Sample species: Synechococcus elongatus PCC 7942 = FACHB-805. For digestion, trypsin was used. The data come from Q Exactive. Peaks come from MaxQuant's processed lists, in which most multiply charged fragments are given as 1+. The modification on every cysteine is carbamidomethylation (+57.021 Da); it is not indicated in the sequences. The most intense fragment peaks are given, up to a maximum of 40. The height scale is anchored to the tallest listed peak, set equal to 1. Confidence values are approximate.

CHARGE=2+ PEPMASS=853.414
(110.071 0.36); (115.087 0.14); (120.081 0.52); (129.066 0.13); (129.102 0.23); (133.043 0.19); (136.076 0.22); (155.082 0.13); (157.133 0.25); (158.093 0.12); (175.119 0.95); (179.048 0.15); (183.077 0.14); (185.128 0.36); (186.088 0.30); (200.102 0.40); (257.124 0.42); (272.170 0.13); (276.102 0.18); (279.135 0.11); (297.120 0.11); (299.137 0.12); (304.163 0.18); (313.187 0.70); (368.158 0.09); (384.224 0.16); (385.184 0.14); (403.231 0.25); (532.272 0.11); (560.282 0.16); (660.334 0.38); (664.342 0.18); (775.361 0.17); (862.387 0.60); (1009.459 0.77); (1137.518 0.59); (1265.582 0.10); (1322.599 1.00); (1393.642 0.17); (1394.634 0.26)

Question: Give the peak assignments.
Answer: 175.119 = y1 +R, 304.163 = y2 +E, 403.231 = y3 +V, 532.272 = y4 +E, 660.334 = y5 +Q, 775.361 = y6 +D, 862.387 = y7 +S, 1009.459 = y8 +F, 1137.518 = y9 +Q, 1265.582 = y10 +Q, 1322.599 = y11 +G, 1393.642 = y12 +A, 185.128 = b2 +LA, 313.187 = b3 +Q, 384.224 = b4 +A, 158.093 = y1-17, 157.133 = a2, 129.066 = int(AG), 186.088 = int(GQ), 200.102 = int(AQ), 257.124 = int(QQ), 385.184 = int(QAGQ), 120.081 = imm. F, 1394.634 = y12 isotope

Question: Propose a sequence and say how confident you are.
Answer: LAQAGQQFSDQEVER, 99%